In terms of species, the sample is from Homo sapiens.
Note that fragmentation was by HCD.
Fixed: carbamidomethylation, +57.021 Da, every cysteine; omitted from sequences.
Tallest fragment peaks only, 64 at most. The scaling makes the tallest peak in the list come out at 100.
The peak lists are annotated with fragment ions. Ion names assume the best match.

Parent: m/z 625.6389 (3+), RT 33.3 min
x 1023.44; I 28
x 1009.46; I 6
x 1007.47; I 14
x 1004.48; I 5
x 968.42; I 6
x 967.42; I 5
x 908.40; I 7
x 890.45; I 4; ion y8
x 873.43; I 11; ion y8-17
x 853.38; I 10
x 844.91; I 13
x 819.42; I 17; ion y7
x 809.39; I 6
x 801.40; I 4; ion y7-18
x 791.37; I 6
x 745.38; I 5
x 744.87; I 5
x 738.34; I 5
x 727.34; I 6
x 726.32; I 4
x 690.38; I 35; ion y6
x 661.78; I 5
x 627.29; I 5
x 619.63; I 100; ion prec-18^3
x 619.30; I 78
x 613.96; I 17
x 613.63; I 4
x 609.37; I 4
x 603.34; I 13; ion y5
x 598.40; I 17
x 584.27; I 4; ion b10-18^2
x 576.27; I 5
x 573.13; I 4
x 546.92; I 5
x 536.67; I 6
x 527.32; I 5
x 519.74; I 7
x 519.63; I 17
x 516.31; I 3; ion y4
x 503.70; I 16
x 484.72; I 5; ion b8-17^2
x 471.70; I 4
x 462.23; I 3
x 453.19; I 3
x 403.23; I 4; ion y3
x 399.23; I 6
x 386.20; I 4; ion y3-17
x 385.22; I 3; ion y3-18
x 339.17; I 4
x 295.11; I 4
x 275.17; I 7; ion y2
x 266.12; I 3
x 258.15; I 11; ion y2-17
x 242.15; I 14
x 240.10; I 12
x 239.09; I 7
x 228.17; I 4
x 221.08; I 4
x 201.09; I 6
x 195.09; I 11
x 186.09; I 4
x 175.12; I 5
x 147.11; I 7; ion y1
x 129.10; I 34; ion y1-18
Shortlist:
#1 QMFHKAQNAESSLQQK | strong
Chemical formula: C79H127N25O26S
Calculated monoisotopic mass: 1873.9105 Da
Error: -8.3 ppm
Intensity explained: 39%
Bond coverage: 8 of 15
Source protein: RUN and FYVE domain-containing protein 1 (RUFY1, Q96T51)
Residues whose order the peaks leave open: Q1-N8